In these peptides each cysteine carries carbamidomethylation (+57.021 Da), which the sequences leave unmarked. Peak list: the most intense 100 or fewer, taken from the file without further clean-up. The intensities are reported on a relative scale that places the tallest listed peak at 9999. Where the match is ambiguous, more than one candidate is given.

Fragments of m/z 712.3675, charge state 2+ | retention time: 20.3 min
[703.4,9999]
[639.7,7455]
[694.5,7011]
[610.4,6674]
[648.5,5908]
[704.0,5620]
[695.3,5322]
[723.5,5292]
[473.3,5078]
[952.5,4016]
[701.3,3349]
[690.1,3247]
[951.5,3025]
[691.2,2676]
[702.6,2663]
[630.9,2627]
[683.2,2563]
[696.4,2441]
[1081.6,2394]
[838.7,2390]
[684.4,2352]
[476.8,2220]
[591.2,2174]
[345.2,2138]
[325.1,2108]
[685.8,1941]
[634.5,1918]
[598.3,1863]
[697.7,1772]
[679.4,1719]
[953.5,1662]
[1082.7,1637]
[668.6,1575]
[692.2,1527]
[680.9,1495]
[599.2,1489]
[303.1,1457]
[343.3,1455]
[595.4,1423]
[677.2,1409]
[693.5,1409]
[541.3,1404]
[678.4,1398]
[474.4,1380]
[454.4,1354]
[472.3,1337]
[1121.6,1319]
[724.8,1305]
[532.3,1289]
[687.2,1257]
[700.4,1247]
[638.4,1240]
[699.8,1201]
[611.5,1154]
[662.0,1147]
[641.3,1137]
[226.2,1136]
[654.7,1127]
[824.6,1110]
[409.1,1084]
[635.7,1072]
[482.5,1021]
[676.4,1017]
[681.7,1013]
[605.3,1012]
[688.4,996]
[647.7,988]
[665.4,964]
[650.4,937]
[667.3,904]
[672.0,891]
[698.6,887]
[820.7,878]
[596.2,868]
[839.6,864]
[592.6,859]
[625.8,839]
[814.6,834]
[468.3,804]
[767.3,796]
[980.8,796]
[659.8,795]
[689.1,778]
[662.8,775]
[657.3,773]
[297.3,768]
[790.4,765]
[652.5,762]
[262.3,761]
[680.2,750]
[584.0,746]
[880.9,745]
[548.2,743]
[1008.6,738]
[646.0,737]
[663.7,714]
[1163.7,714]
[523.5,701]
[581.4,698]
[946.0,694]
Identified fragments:
b2-H2O 226.2
y2 303.1
b3-H2O 325.1
b3 343.3
b4 472.3
y4 473.3
y4 M+1 474.4
y9++ 541.3
y5 610.4
y5 M+1 611.5
y11++ 634.5
b6-H2O 683.2
b6 701.3
parent-H2O++ 703.4
y6 723.5
b8 951.5
y8 952.5
y8 M+1 953.5
b9 1008.6
y9 1081.6
y9 M+1 1082.7
b10 1121.6
y10-NH3 1163.7
Candidate: [+27.9949]-QSVENDIHGLRK (confidence 0.85)
PTMs: formylation on the N-terminus; Elemental formula: C59H98N20O21; Calculated monoisotopic mass: 1422.7215 Da; Mass error: -0.8 ppm; Share of listed intensity explained: 34%; Neutral mass: 1422.720 Da; Residues whose order the peaks leave open: S2-V3, N5-D6, R11-K12

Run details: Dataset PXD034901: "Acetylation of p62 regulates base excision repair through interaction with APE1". The specimen is from Homo sapiens. The digest was prepared with trypsin. The measurements used LTQ Orbitrap Elite as the mass spectrometer and CID for fragmentation. MS2 resolution: low (0.5 m/z tolerance).